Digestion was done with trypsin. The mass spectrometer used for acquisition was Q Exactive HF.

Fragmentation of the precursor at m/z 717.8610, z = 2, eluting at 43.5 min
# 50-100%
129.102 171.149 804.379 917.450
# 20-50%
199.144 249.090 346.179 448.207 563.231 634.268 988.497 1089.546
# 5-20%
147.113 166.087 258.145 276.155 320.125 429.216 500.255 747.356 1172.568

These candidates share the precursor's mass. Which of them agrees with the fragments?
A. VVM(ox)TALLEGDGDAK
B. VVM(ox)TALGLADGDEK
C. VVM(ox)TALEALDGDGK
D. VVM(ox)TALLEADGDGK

Answer: B
The matched b and y ions number 7 for A, 12 for B, 7 for C and 7 for D.

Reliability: firm
Marked peaks:
129.102 → y1-H2O
147.113 → y1
171.149 → a2
199.144 → b2
249.090 → int M(ox)T
258.145 → y2-H2O
276.155 → y2
346.179 → b3
429.216 → b4-H2O
448.207 → y4
500.255 → b5-H2O
563.231 → y5
634.268 → y6
747.356 → y7
804.379 → y8
917.450 → y9
988.497 → y10
1089.546 → y11